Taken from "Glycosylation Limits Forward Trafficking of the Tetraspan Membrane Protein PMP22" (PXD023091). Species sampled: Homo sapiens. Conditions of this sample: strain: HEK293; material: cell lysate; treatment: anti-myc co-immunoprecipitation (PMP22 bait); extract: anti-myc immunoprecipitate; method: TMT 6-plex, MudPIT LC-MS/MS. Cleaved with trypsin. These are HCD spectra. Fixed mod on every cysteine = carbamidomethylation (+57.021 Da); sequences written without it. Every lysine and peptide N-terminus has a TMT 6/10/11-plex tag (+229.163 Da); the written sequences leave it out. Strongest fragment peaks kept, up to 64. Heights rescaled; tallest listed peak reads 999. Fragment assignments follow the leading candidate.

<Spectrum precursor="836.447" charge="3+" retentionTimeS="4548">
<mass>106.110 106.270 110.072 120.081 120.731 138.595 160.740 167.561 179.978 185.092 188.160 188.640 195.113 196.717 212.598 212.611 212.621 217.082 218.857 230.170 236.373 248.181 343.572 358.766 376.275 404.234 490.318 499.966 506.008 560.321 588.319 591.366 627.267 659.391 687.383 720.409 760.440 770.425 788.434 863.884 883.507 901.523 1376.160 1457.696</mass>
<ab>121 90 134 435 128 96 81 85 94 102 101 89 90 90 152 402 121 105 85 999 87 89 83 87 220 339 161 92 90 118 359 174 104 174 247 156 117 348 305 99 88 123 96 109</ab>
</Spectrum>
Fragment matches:
F immonium	120.081
int(SP)	185.092
y1++	188.640
int(PP)	195.113
int(SE)	217.082
cleaved tag	230.170
y1	376.275
b2	404.234
y2	490.318
a4	560.321
b4	588.319
y3	591.366
a5	659.391
b5	687.383
y4	720.409
a6	760.440
b6-H2O	770.425
b6	788.434
b7-H2O	883.507
b7	901.523
Best match: SSPSVTLFPPSSEELETNK
How sure: very strong, 99%
Modified residues: only the fixed ones; Monoisotopic mass: 2506.3208 Da; Neutral mass: 2506.319 Da